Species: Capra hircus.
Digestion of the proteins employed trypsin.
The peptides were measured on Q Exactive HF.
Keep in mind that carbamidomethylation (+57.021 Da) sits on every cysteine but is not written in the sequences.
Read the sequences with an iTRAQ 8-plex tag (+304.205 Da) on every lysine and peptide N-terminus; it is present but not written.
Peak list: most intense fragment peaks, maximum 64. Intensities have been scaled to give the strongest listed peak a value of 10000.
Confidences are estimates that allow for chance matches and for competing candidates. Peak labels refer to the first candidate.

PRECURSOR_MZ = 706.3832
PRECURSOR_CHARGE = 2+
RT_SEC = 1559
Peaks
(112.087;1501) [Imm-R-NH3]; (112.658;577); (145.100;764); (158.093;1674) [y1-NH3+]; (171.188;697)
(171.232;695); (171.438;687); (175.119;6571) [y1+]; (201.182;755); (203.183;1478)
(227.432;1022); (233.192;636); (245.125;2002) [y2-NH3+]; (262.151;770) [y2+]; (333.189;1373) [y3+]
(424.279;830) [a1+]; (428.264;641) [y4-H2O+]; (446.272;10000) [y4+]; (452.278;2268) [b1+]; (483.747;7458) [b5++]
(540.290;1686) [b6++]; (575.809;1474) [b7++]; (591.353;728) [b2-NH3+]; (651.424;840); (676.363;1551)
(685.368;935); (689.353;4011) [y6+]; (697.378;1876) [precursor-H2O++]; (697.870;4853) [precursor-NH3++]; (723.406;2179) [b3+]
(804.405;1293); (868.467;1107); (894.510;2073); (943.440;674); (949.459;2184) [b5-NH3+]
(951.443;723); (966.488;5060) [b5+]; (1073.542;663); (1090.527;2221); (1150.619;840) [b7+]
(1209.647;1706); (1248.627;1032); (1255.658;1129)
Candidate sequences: {"FRDQDLASR": "98%"}
Modifications: only the fixed ones
Molecular formula: C53[13C]7H98N19[15N]O19
Monoisotopic mass: 1410.7522 Da
Error: -0.3 ppm
Bond coverage: 6 of 8
Taxon: Capra hircus
Residues whose order the peaks leave open: R2-D3, Q4-D5